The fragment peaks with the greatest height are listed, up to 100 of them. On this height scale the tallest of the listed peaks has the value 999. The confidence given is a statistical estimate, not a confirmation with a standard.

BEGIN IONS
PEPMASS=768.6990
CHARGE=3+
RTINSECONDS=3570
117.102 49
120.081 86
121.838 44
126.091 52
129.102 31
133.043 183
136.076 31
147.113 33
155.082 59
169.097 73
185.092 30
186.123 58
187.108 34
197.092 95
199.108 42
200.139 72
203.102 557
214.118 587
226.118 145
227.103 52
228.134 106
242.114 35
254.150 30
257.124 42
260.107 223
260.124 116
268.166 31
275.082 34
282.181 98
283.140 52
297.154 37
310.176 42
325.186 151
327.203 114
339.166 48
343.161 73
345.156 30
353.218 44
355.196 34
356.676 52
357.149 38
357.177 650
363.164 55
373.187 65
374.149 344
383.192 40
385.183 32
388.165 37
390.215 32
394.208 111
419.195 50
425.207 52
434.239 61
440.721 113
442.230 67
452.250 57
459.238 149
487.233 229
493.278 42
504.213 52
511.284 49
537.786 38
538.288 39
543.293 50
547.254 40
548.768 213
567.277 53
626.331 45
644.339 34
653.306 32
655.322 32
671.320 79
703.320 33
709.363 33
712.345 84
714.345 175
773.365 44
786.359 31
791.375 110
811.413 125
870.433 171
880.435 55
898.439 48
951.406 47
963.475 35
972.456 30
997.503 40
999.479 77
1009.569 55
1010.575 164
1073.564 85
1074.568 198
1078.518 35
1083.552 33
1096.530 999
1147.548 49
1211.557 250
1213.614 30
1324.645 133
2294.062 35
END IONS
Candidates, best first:
#1 VC[Carbamidomethyl]NIPQVSVC[Carbamidomethyl]PFQK[Acetyl]TM[Oxidation]PGPS (85%)
Modified residues: carbamidomethylation on C2, carbamidomethylation on C10, acetylation on K14 and oxidation on M16
Chemical formula: C99H158N26O31S3
Error: +0.1 ppm
Share of listed intensity explained: 39%
Bond coverage: 11 of 19
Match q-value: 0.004
Neutral mass: 2303.075 Da
Peak annotations: 120.08 immonium F; 126.09 immonium K(ac)-NH3; 133.04 immonium C(cam); 185.09 y2-H2O; 203.10 y2; 242.11 y3-H2O; 260.11 b2; 260.12 y3; 325.19 internal NIP; 339.17 y4-H2O; 357.18 y4; 373.19 internal PFQ; 374.15 b3; 388.17 internal C[Carbamidomethyl]NI; 419.20 internal K[Acetyl]TM[Oxidation]; 459.24 a4; 487.23 b4; 504.21 y5; 511.28 internal PQVSV; 543.29 internal PFQK[Acetyl]; 547.25 internal QK[Acetyl]TM[Oxidation]; 644.34 internal PFQK[Acetyl]T; 671.32 internal PQVSVC[Carbamidomethyl]; 712.35 b6; 791.38 internal PFQK[Acetyl]TM[Oxidation]; 811.41 b7; 880.44 b8-H2O; 898.44 b8; 1083.55 y10-CH4SO; 1147.55 y10

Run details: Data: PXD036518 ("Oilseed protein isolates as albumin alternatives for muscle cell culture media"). The protease used was trypsin. Acquired on Orbitrap Exploris 480 with HCD.